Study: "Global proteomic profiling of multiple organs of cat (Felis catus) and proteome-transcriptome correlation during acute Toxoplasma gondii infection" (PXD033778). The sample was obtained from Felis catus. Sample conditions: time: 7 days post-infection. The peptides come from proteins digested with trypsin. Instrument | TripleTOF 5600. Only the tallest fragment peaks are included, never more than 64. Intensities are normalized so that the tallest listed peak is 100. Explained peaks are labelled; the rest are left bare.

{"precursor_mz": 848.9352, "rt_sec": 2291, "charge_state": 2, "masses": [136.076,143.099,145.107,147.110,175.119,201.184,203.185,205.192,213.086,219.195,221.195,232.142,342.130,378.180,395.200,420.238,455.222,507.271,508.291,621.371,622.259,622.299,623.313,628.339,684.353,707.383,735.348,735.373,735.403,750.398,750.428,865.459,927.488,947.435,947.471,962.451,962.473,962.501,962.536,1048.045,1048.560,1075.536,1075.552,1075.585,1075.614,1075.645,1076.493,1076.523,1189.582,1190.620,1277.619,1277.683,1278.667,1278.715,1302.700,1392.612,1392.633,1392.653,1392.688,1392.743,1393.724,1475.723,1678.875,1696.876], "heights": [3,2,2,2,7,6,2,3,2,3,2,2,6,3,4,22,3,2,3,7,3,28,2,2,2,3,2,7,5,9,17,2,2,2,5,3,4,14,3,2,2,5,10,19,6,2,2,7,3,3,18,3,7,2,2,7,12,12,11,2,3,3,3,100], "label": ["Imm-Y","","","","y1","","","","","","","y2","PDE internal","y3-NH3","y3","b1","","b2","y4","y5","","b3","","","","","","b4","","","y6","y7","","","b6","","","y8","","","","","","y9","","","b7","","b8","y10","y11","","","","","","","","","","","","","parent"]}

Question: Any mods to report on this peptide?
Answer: Yes; an iTRAQ 8-plex tag on the N-terminus.

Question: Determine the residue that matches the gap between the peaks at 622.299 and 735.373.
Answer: Subtraction gives 113.074, which matches the residue mass of leucine or isoleucine (L/I) (113.084).

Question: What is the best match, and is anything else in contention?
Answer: (itraq8)-DSDLPDELLYGR
Estimated confidence: 99%

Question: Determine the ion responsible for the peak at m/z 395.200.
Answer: The peak at m/z 395.200 is y3: the last 3 residues (YGR), charge 1+.